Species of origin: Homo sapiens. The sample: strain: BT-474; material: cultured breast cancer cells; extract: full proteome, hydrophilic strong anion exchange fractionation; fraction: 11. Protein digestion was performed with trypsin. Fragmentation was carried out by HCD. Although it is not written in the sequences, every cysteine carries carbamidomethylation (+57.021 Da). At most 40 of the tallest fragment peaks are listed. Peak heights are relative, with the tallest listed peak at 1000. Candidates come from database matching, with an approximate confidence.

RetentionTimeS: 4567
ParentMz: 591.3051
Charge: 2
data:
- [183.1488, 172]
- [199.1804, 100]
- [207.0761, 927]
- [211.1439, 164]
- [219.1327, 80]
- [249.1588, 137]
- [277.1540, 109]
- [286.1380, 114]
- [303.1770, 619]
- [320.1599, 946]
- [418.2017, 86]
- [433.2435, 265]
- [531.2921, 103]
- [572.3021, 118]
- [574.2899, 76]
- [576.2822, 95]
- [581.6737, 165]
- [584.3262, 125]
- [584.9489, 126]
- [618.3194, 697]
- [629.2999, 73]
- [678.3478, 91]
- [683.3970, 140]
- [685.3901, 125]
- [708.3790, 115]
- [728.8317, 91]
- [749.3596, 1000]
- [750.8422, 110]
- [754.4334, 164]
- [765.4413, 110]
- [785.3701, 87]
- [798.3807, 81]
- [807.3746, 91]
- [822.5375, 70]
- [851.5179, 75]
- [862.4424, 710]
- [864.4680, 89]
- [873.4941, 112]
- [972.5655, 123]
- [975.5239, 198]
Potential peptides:
1) (+43.01)-YLLMSIDQR (prob. 99%)
PTMs: carbamylation on the N-terminus
Molecular formula: C51H84N14O16S
Calculated monoisotopic mass: 1180.5910 Da
Intensity explained: 63%
Bonds covered: 7 of 8
Species: Homo sapiens
Peak assignments: 207.0761 = b1; 303.1770 = y2; 320.1599 = b2; 418.2017 = y3; 433.2435 = b3; 531.2921 = y4; 618.3194 = y5; 749.3596 = y6; 862.4424 = y7; 975.5239 = y8